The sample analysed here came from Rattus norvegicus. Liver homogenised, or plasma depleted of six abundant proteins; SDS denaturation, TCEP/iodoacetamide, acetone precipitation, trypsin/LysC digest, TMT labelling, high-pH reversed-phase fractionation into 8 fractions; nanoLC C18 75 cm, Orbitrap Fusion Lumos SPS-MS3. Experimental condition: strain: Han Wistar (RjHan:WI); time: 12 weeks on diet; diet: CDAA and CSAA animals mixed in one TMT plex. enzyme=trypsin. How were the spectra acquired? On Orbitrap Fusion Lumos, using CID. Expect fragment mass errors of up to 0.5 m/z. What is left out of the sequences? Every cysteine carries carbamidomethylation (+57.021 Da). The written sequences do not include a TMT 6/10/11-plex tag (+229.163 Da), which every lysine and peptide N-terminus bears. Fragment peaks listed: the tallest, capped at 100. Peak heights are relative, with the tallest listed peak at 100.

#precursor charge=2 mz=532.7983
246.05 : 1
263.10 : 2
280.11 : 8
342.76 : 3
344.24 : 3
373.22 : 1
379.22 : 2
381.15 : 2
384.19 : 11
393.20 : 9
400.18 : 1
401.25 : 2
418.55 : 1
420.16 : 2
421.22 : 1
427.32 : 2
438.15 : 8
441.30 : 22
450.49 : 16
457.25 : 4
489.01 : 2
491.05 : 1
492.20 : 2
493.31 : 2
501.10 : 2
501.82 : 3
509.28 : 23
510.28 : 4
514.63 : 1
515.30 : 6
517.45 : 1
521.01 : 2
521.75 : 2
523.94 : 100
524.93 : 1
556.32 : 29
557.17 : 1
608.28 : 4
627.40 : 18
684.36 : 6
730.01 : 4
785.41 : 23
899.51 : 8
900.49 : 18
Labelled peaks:
- y2 +NF, 280.11
- y3 +T, 381.15
- y4 +G, 438.15
- y5 +A, 509.28
- y6 +V, 608.28
- b2 +QV, 457.25
- b3 +V, 556.32
- b4 +A, 627.40
- b5 +G, 684.36
- b6 +T, 785.41
- b7 +N, 899.51
- prec-H2O(2+), 523.94
- y5+i, 510.28
- b3+i, 557.17
Ranking:
* QVVAGTNF - 99%
Modified residues: only the fixed ones
Calculated monoisotopic mass: 1063.5865 Da
Precursor mass error: -4.2 ppm
Matched intensity: 65%
Bond coverage: 6 of 7
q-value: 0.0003
Protein match: Cystatin-B (Cstb, P01041)
Neutral mass: 1063.582 Da
Peptide ends: one end was not made by the enzyme